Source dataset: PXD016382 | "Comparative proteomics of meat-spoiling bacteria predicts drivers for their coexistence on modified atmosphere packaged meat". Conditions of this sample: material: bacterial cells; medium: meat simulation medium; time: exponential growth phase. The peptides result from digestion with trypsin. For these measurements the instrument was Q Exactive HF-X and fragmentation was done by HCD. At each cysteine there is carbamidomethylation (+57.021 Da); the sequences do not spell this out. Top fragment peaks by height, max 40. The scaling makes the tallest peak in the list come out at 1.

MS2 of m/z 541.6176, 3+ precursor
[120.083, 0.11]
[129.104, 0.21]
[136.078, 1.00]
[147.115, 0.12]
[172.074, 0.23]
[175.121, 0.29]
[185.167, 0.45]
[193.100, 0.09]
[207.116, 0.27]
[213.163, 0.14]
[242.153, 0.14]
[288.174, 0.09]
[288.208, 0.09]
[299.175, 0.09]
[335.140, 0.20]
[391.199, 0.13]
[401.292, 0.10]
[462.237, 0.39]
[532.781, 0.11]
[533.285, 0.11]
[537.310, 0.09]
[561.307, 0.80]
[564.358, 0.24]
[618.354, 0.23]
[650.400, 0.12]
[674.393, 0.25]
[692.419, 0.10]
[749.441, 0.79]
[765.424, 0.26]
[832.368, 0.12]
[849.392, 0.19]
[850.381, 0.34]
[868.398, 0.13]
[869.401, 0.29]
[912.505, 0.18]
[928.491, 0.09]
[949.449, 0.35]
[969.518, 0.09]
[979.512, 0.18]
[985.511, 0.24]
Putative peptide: DADHPLSNVIVATDR - 90%
PTMs: none; Molecular formula: C68H111N21O25; Calculated mass: 1621.8060 Da; Precursor mass error: +15.4 ppm; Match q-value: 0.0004; Protein match: Uncharacterized protein (CKN69_10410, A0A2R8A0H0); Species: Carnobacterium divergens; Neutral mass: 1621.831 Da; Order taken from the database: D1-N8, T13-D14
Labelled peaks: 175.121 = y1+ | 391.199 = y3+ | 462.237 = y4+ | 561.307 = y5+ | 674.393 = y6+ | 832.368 = b8-H2O+ | 850.381 = b8+ | 949.449 = b9+
Probably mixed in: NGYGQYLLR (2+, m/z 542.29): 172.074 = b2+ | 288.208 = y2+ | 335.140 = b3+ | 401.292 = y3+ | 564.358 = y4+ | 692.419 = y5+ | 749.441 = y6+ | 912.505 = y7+